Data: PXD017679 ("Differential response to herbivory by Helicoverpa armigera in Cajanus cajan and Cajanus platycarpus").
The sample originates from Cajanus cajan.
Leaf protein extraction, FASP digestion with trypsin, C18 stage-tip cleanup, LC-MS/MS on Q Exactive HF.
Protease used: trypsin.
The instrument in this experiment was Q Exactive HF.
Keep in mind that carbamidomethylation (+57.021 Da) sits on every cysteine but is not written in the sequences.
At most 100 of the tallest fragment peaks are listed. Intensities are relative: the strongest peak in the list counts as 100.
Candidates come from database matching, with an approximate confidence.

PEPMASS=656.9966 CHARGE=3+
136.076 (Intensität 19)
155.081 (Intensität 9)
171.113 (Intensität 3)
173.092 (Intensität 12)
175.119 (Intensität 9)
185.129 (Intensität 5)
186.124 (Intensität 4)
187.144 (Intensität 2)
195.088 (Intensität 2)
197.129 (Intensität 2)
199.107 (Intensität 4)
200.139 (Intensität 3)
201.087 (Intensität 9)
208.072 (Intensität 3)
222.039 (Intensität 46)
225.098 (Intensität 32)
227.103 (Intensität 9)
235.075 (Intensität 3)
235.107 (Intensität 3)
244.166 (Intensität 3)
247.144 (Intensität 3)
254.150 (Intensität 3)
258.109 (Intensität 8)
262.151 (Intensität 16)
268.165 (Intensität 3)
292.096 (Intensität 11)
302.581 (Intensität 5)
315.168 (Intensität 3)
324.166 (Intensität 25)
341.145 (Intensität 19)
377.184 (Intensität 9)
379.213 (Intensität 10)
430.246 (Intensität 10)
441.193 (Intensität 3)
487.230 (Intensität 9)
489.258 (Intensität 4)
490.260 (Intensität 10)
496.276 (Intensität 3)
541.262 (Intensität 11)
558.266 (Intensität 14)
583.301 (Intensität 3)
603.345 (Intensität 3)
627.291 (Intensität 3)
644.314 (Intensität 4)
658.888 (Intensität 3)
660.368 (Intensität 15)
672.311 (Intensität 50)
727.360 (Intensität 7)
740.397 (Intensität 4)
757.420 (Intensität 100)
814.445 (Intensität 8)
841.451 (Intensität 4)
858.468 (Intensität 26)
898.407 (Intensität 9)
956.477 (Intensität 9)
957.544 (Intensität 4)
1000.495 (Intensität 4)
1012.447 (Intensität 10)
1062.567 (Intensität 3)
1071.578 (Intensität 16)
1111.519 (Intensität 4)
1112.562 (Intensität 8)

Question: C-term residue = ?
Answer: Arginine (R).

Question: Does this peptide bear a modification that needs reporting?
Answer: No, nothing to report.

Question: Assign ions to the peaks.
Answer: 175.119 y(1) +R, 262.151 y(2) +S, 490.260 y(4) +VE, 603.345 y(5) +I, 660.368 y(6) +G, 757.420 y(7) +P, 379.213 y(7)++, 858.468 y(8) +T, 957.544 y(9) +V, 1071.578 y(10) +N, 225.098 b(2) +SH, 324.166 b(3) +V, 487.230 b(4) +Y, 558.266 b(5) +A, 672.311 b(6) +N, 898.407 b(8) +PE, 1012.447 b(9) +N, 1111.519 b(10) +V, 740.397 y(7)-NH3, 441.193 b(8)-NH3++, 644.314 a(6), 155.081 int(PG), 171.113 int(GI), 199.107 int(TP), 227.103 int(PE), 235.107 int(YA), 268.165 int(PGI), 315.168 int(NVT), 341.145 int(NPE), 496.276 int(PGIVE), 541.262 int(PENVT), 136.076 imm Y

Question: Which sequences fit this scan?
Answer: {"SHVYANPENVTPGIVESR": "99%"}

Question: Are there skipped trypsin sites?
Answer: Zero missed sites.

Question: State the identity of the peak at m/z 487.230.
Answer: m/z 487.230: b(4), the first 4 residues (SHVY), charge 1+.

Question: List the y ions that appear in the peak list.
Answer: y1, y2, y4, y5, y6, y7, y8, y9 and y10.